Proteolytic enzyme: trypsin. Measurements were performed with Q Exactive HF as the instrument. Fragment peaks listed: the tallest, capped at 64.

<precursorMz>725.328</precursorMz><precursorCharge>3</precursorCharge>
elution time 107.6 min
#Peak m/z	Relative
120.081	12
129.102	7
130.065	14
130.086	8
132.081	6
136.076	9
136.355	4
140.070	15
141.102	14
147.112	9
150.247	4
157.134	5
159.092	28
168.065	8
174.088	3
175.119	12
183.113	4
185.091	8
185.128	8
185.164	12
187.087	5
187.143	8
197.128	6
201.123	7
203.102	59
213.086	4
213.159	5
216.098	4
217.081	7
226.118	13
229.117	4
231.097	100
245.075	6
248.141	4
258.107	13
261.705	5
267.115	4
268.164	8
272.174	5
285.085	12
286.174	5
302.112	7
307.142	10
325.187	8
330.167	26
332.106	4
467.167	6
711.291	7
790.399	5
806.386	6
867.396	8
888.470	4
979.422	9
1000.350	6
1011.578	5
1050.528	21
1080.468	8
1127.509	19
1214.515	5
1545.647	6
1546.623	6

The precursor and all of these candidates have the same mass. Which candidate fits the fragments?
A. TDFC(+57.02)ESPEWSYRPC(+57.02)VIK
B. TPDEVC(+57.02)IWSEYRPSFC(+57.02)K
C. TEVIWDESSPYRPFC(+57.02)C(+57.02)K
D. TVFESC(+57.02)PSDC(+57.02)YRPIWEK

Choice C, TEVIWDESSPYRPFC(+57.02)C(+57.02)K.

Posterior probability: 99%
Matched peaks: 231.097 b2, 203.102 a2, 159.092 immonium W, 330.167 b3, 1127.509 y8, 120.081 immonium F, 185.164 internal-VI-CO, 307.142 y2, 136.076 immonium Y, 147.112 y1, 185.091 internal-SP, 867.396 y6, 130.086 y1-NH3, 201.123 internal-EV-CO, 302.112 internal-WD, 129.102 y1-H2O, 217.081 internal-ES, 711.291 y5, 467.167 y3, 1545.647 y12, 245.075 internal-DE, 213.159 internal-VI, 213.086 b2-H2O, 332.106 internal-DES, 229.117 internal-EV